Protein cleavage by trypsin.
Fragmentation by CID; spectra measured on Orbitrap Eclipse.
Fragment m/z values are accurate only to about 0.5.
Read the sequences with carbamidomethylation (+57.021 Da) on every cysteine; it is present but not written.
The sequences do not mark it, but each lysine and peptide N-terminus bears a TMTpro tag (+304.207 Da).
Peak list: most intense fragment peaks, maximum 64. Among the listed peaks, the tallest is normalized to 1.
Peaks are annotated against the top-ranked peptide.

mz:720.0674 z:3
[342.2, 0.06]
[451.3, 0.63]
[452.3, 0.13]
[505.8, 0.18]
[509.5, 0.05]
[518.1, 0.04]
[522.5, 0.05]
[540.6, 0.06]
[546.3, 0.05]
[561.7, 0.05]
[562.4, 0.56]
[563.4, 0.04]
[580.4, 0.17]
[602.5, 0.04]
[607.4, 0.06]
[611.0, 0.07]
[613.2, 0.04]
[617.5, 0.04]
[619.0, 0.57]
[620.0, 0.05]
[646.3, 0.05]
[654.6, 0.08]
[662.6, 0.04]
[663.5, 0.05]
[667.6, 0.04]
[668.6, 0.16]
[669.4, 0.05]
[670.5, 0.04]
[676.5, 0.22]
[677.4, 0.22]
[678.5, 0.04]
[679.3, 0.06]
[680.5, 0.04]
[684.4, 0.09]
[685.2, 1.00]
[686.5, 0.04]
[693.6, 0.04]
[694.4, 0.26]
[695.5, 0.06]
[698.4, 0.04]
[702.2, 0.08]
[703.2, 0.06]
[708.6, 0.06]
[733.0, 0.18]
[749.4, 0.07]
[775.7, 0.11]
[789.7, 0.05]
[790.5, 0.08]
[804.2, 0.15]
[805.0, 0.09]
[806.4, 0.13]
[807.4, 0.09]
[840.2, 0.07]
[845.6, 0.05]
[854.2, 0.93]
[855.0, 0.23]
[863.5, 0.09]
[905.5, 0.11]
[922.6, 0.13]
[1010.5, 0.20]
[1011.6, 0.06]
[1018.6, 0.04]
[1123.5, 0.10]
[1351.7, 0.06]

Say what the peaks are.
854.2 [y(13)-H2O 2+ or b(13) 2+], 451.3 [y(1)], 619.0 [b(9) 2+], 562.4 [b(8) 2+], 694.4 [y(3)], 676.5 [b(10) 2+ or y(3)-H2O], 1010.5 [b(7)], 733.0 [b(11) 2+], 505.8 [b(7) 2+], 580.4 [y(2)], 922.6 [y(5)], 452.3 [y(1) iso1], 806.4 [b(5)], 905.5 [y(5)-NH3], 1123.5 [b(8)], 863.5 [b(6)], 695.5 [y(3) iso1], 1011.6 [b(7) iso1], 1351.7 [b(10)], 1018.6 [y(6)-NH3]

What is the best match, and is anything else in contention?
#1 EGDTVGFLLDLNEK (confidence 99%)

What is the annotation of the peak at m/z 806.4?
The m/z 806.4 peak is b(5), meaning the first 5 residues (EGDTV), charge 1+.

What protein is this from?
RING finger and SPRY domain-containing protein 1 (RSPRY1, Q96DX4), residues 424 to 437.

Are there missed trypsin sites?
Count: 0.

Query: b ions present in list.
b5, b6, b7, b8, b9, b10 and b11.